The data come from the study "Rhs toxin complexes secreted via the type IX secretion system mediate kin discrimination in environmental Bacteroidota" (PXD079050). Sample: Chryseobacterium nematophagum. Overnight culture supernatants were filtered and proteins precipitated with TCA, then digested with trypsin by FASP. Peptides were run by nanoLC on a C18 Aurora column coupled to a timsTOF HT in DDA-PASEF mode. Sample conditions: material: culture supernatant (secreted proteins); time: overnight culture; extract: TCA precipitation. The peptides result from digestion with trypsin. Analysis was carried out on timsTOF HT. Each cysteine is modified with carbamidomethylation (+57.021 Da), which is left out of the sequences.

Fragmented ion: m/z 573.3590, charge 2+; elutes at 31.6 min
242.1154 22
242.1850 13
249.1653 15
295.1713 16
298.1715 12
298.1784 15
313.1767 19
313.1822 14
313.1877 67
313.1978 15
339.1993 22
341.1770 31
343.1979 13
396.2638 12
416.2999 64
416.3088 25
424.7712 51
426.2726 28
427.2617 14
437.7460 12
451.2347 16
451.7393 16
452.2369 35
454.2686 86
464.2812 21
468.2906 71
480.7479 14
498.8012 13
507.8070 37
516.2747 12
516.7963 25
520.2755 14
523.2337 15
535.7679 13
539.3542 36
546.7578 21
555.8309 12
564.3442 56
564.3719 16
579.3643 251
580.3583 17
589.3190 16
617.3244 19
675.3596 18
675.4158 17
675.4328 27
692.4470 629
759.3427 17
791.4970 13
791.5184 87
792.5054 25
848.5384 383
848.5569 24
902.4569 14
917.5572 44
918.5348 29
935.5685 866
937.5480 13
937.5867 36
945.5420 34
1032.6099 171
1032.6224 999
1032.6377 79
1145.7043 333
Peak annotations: 416.30 = y3, 579.36 = y4, 692.45 = y5, 791.52 = y6, 396.26 = y6^2, 848.54 = y7, 424.77 = y7^2, 935.57 = y8, 468.29 = y8^2, 1032.62 = y9, 298.18 = b3, 454.27 = b5, 675.42 = y5-NH3, 917.56 = y8-H2O, 918.53 = y8-NH3, 507.81 = y9-H2O^2, 426.27 = a5, 564.34 = prec-H2O^2, 1145.70 = prec, 242.12 = int(PSG)
Ranked matches: {"LPSGVIYIKR": "very strong, 99%"}
Modified residues: none
Chemical formula: C54H92N14O13
Calculated mass: 1144.6968 Da
Explained intensity: 79%
Bond coverage: 7 of 9
Precursor neutral mass: 1144.703 Da